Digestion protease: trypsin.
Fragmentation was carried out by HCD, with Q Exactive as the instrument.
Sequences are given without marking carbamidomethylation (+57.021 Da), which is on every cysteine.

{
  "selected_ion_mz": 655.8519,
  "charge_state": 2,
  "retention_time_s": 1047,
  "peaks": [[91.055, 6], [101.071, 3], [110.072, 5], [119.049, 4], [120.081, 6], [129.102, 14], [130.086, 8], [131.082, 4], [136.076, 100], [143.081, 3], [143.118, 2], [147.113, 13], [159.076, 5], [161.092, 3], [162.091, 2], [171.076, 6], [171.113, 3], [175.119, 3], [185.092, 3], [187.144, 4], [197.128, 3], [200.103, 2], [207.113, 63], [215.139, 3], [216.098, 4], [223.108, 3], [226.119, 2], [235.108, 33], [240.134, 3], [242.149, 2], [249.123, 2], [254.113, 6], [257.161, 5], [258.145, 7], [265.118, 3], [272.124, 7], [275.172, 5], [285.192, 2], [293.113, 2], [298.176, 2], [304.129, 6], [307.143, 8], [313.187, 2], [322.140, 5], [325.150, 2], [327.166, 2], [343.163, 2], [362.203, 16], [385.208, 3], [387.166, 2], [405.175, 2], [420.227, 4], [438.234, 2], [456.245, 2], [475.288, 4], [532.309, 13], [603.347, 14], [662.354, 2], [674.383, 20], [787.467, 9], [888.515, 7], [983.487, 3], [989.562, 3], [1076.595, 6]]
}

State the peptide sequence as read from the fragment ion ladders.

With m/z 655.8519 and charge 2+, the precursor has a neutral mass of 1309.689 Da.

y series, C-terminal residue first, counted from water plus a proton (19.018):
y1 147.113: +128.095 = K
y2 275.172: +128.059 = Q
y3 362.203: +87.031 = S
y4 475.288: +113.085 = L/I
y5 532.309: +57.021 = G
y6 603.347: +71.038 = A
y7 674.383: +71.036 = A
y8 787.467: +113.084 = L/I
y9 888.515: +101.048 = T
y10 989.562: +101.047 = T
y11 1076.595: +87.033 = S
Interval from the last y ion to the full peptide (MH+): 234.10 = possibly A + Y, or F + S, or H + P (order not shown)

Stepping through the b ions from the N-terminus, beginning from a proton (1.007):
b2 235.108: +234.101 = possibly A + Y, or F + S, or H + P (order not shown)
b3 322.140: +87.032 = S

What the steps support is {234.101}STTLAAGLSQK; they leave the rest open. Each L may be isoleucine.

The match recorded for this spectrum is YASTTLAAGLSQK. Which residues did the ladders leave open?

- YA: calculated 234.100, observed 234.101
Whole peptide: calculated 1309.688 Da, measured 1309.689.

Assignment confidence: firm, 99%
What each peak is: 101.071 = Q immonium, 129.102 = y1-H2O, 130.086 = y1-NH3, 131.082 = internal-AS-CO, 136.076 = Y immonium, 143.081 = internal-AA, 143.118 = internal-GL-CO, 147.113 = y1, 159.076 = internal-AS, 171.113 = internal-GL, 187.144 = internal-TL-CO, 197.128 = internal-TL-H2O, 200.103 = internal-AAG, 207.113 = a2, 215.139 = internal-TL, 216.098 = internal-SQ, 235.108 = b2, 242.149 = internal-AGL, 257.161 = y2-H2O, 258.145 = y2-NH3, 275.172 = y2, 304.129 = b3-H2O, 313.187 = internal-LAAG, 322.140 = b3, 362.203 = y3, 405.175 = b4-H2O, 475.288 = y4, 532.309 = y5, 603.347 = y6, 674.383 = y7, 787.467 = y8, 888.515 = y9, 989.562 = y10, 1076.595 = y11